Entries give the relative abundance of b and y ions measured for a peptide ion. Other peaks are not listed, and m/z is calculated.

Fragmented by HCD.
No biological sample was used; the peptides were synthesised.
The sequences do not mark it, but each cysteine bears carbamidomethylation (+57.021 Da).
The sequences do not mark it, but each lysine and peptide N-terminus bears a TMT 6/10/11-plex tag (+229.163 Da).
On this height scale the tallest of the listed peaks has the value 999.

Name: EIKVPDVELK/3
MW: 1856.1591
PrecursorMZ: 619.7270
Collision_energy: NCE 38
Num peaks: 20
359.213 120 b1
376.276 160 y1
415.281 240 b3^2
464.815 340 b4^2
472.297 50 b2
489.360 130 y2
570.855 669 b6^2
618.402 100 y3
620.389 999 b7^2
684.911 130 b8^2
693.442 40 y8^2
717.471 270 y4
741.453 40 b9^2
749.984 60 y9^2
829.555 40 b3
832.498 40 y5
928.623 30 b4
929.551 240 y6
1028.619 30 y7
1140.703 10 b6

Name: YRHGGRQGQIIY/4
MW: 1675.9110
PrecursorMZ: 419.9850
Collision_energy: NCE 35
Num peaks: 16
182.081 380 y1
275.171 50 b2^2
295.165 10 y2
319.517 10 b6^3
343.700 10 b3^2
372.211 20 b4^2
381.211 150 b8^3
393.234 10 b1
423.897 999 b9^3
461.592 190 b10^3
478.772 30 b6^2
499.286 20 b11^3
549.335 20 b2
571.312 150 b8^2
635.342 360 b9^2
691.884 50 b10^2

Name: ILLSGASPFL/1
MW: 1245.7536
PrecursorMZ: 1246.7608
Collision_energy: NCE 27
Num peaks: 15
279.170 10 y2
343.254 130 b1
376.223 100 y3
456.338 220 b2
463.255 50 y4
569.422 360 b3
656.454 240 b4
678.346 30 y7
713.476 160 b5
784.513 529 b6
791.430 30 y8
871.545 999 b7
904.514 40 y9
968.598 10 b8
1115.666 190 b9

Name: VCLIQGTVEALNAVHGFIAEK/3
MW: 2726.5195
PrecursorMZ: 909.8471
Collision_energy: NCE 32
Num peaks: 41
329.239 110 b1
376.276 260 y1
489.269 50 b2
505.318 160 y2
515.798 739 y7^2
565.332 120 y8^2
576.355 380 y3
600.851 100 y9^2
602.353 120 b3
657.872 120 y10^2
689.440 290 y4
714.414 90 y11^2
715.437 260 b4
749.933 90 y12^2
814.454 50 y13^2
836.508 240 y5
843.496 220 b5
893.529 999 y6
918.006 280 b15^2
943.023 60 y16^2
946.517 240 b16^2
1001.565 140 b7
1007.052 90 y17^2
1020.051 200 b17^2
1030.588 809 y7
1063.594 60 y18^2
1076.593 130 b18^2
1100.634 110 b8
1112.111 40 b19^2
1129.657 190 y8
1176.633 60 b20^2
1200.151 70 y20^2
1229.676 160 b9
1300.713 140 b10
1314.737 130 y10
1413.797 110 b11
1427.821 30 y11
1498.858 20 y12
1527.840 60 b12
1598.877 90 b13
1697.946 170 b14